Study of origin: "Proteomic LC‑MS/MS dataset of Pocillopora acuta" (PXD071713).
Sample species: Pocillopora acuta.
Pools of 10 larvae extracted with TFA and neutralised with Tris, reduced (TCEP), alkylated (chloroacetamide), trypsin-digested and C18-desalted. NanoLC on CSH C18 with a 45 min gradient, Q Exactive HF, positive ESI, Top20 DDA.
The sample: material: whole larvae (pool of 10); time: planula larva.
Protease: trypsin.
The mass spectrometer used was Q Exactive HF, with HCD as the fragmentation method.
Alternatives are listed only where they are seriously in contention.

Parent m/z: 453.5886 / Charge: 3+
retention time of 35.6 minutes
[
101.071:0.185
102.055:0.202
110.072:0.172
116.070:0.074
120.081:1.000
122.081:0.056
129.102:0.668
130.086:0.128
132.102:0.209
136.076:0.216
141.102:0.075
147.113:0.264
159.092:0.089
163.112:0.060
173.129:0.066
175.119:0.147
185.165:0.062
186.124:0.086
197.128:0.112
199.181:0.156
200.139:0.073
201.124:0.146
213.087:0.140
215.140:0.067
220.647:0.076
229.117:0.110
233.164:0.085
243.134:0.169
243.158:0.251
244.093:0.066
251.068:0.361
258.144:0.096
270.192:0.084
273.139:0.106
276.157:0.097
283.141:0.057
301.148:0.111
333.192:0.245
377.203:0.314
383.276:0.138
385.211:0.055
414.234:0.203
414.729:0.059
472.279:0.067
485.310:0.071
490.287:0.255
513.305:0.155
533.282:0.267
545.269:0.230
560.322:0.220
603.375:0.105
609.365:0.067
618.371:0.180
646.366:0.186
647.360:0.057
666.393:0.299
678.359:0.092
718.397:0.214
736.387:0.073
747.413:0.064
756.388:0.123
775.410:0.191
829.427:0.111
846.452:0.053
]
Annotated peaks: 101.071 = immonium Q, 102.055 = immonium E, 129.102 = y1-H2O, 130.086 = y1-NH3, 147.113 = y1, 186.124 = b2, 258.144 = y2-H2O, 276.157 = y2, 283.141 = b3-H2O, 301.148 = b3, 377.203 = y3, 414.234 = b4, 414.729 = y7-H2O^2+, 472.279 = y4-H2O, 485.310 = a5, 490.287 = y4, 513.305 = b5, 603.375 = y5, 718.397 = y6, 756.388 = b7, 829.427 = y7-NH3, 846.452 = y7
Match: GKDLVQDLLTEK (confident, 99%)
Elemental formula: C59H103N15O21; Share of listed intensity explained: 35%; Stretches of unproven order: G1-K2